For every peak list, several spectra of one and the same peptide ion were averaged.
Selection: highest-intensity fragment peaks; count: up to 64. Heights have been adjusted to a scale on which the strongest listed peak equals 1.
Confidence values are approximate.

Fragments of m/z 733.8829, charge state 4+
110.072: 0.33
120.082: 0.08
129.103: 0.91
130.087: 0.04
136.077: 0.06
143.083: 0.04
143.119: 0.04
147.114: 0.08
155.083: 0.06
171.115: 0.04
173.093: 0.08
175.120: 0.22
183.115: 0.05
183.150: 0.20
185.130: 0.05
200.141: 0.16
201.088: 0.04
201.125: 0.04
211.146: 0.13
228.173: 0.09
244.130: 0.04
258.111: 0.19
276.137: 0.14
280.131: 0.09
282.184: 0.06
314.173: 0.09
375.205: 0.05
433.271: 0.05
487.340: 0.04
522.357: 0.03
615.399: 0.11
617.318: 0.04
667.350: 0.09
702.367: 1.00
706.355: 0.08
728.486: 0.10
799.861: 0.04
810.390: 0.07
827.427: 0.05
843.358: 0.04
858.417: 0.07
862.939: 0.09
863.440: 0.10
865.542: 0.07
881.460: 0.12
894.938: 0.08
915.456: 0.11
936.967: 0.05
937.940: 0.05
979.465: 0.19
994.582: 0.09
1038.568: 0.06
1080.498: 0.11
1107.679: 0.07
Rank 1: VKTNYDHPSAM[+15.9949]DHSLLLEHLQALKR
Match probability: 0.90
Alternatives: none
Modified residues: oxidation on M11
Share of listed intensity explained: 24%
Backbone bonds with an ion: 9 of 24
Protein match: Uridine kinase (udk, P0A8F4)
Location: 62-86
Taxon: Escherichia coli
Annotated peaks:
110.072: 0.33 = H immonium
120.082: 0.08 = ?
129.103: 0.91 = ?
130.087: 0.04 = ?
136.077: 0.06 = Y immonium
143.083: 0.04 = ?
143.119: 0.04 = ?
147.114: 0.08 = ?
155.083: 0.06 = ?
171.115: 0.04 = ?
173.093: 0.08 = ?
175.120: 0.22 = y1
183.115: 0.05 = ?
183.150: 0.20 = ?
185.130: 0.05 = ?
200.141: 0.16 = y3-NH3++
201.088: 0.04 = ?
201.125: 0.04 = ?
211.146: 0.13 = b2-NH3
228.173: 0.09 = b2
244.130: 0.04 = ?
258.111: 0.19 = ?
276.137: 0.14 = ?
280.131: 0.09 = ?
282.184: 0.06 = ?
314.173: 0.09 = ?
375.205: 0.05 = ?
433.271: 0.05 = y7++
487.340: 0.04 = y4
522.357: 0.03 = ?
615.399: 0.11 = y5
617.318: 0.04 = ?
667.350: 0.09 = ?
702.367: 1.00 = ?
706.355: 0.08 = ?
728.486: 0.10 = y6
799.861: 0.04 = ?
810.390: 0.07 = ?
827.427: 0.05 = ?
843.358: 0.04 = ?
858.417: 0.07 = b7
862.939: 0.09 = ?
863.440: 0.10 = ?
865.542: 0.07 = y7
881.460: 0.12 = ?
894.938: 0.08 = ?
915.456: 0.11 = ?
936.967: 0.05 = ?
937.940: 0.05 = ?
979.465: 0.19 = ?
994.582: 0.09 = y8
1038.568: 0.06 = ?
1080.498: 0.11 = ?
1107.679: 0.07 = y9

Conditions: Organism of origin: Escherichia coli. MS/MS fragmentation: HCD.